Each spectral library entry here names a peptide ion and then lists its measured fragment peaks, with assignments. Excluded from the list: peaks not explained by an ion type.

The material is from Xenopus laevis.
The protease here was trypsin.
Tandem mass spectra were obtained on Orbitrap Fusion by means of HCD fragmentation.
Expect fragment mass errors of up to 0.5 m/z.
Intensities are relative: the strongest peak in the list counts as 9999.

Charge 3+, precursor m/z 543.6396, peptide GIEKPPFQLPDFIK
120.24=3746 "immonium F"
129.05=5108 "y1-H2O"
143.04=9999 "a2"
147.12=2756 "y1"
171.03=1944 "b2"
260.29=1123 "y2"
311.55=1205 "b6++"
407.18=1491 "y3"
428.15=769 "b4"
553.01=1828 "y9++"
601.56=7806 "y10++"
619.26=5156 "y5"
620.30=1483 "y5 13C"
732.40=1573 "y6"
733.35=2121 "b13-NH3++ or b13-H2O++"
769.33=1359 "b7"
897.45=1334 "b8"
990.53=630 "y8-NH3"
1104.66=1102 "y9"
1105.53=727 "y9 13C"
1201.67=1029 "y10"
1202.55=683 "y10 13C"
Certainty: 99%

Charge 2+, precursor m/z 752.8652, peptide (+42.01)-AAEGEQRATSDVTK
129.06=7947 "y1-H2O"
147.11=4634 "y1"
230.08=2945 "y2-H2O"
248.15=5680 "y2"
314.20=1265 "b3"
347.04=1657 "y3"
596.29=3317 "y11++"
744.10=9999 "prec-H2O++"
855.24=2014 "b8"
956.40=4013 "b9"
1158.33=9348 "b11"
1159.41=6585 "b11 13C"
1174.59=1072 "y11-NH3"
1191.52=1172 "y11"
1257.43=3628 "b12"
1258.31=1869 "b12 13C"
1358.52=3484 "b13"
1359.47=2456 "b13 13C"
Certainty: 99%

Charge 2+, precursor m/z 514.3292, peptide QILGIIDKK
129.05=9999 "y1-H2O"
147.07=3642 "y1"
214.10=7231 "a2"
242.13=2956 "b2"
275.11=5995 "y2"
337.29=1709 "y6++ or b3-H2O"
390.19=2961 "y3"
503.19=3183 "y4"
505.49=8993 "prec-H2O++"
616.23=964 "y5"
673.34=5712 "y6"
674.33=2861 "y6 13C"
768.33=1188 "y7-H2O"
786.33=4462 "y7"
863.41=819 "b8-H2O"
882.37=760 "y8-NH3"
Certainty: 99%

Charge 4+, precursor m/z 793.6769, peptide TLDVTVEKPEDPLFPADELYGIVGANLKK
129.02=1583 "y1-H2O"
136.04=767 "immonium Y"
187.12=9999 "a2"
215.05=2683 "b2"
330.08=3884 "b3"
429.19=611 "b4"
530.25=1047 "b5"
630.37=1937 "y6"
631.30=629 "y6 13C"
729.30=1867 "y7"
730.33=867 "y7 13C"
842.44=740 "y8"
868.13=1431 "y16++ or b16-H2O++"
899.48=3022 "y9"
900.37=1954 "y9 13C"
915.48=842 "y17-H2O++ or y25+++"
973.29=1692 "y18++"
1055.48=522 "b19++"
1062.55=2258 "y10"
1063.60=1716 "y10 13C"
1156.50=840 "b21-H2O++"
1157.58=1152 "y11-H2O"
1175.66=577 "y11"
1176.67=456 "y11 13C"
1587.83=1189 "y15"
Certainty: 99%